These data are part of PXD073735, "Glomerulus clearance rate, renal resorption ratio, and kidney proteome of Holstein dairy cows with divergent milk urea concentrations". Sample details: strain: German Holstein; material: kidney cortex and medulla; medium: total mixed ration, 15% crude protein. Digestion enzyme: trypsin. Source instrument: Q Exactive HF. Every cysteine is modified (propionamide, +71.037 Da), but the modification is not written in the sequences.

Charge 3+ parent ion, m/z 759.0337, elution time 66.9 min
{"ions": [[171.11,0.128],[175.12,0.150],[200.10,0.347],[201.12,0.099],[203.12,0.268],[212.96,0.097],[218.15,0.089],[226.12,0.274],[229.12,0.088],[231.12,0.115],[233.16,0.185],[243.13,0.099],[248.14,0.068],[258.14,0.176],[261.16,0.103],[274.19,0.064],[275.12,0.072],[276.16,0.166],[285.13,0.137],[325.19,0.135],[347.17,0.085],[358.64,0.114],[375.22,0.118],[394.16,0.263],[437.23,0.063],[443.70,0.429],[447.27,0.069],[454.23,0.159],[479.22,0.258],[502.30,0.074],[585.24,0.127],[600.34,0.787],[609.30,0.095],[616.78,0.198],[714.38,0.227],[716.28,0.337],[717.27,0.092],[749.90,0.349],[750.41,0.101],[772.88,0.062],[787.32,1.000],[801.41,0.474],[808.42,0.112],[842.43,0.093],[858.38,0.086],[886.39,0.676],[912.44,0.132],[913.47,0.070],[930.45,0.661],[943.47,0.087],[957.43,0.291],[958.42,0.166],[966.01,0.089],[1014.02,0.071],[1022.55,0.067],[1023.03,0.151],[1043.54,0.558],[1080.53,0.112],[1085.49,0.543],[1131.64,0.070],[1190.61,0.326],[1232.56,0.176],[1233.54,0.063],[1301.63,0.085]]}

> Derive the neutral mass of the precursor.
It is 2274.079 Da, since (m/z − 1.00728) × 3 gives that value.

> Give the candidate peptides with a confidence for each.
HFENGMAVAQFLESNPQVEK 99%

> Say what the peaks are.
AV internal at 171.11, AQ internal at 200.10, VE-CO internal at 201.12, PQ internal at 226.12, VE internal at 229.12, FL-CO internal at 233.16, LE internal at 243.13, y2-H2O+ at 258.14, FL internal at 261.16, y2+ at 276.16, b2+ at 285.13, PQV internal at 325.19, AQF internal at 347.17, b6++ at 358.64, y3+ at 375.22, b7++ at 394.16, b8++ at 443.70, PQVE internal at 454.23, b9++ at 479.22, b5+ at 585.24, y5+ at 600.34, b11++ at 616.78, y6+ at 714.38, b6+ at 716.28, b7+ at 787.32, y7+ at 801.41, b8+ at 886.39, y8-H2O+ at 912.44, y8+ at 930.45, b9+ at 957.43, y9+ at 1043.54, b10+ at 1085.49, y10+ at 1190.61, b11+ at 1232.56, y11-NH3+ at 1301.63

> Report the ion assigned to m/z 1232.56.
The ion b11+ gives the peak at m/z 1232.56; it corresponds to the first 11 residues (HFENGMAVAQF), charge 1+.

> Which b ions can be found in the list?
b2, b5, b6, b7, b8, b9, b10 and b11.

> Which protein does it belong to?
Cystathionine gamma-lyase (CTH, Q58DW2), residues 269 to 288 (shared; other genes: 1).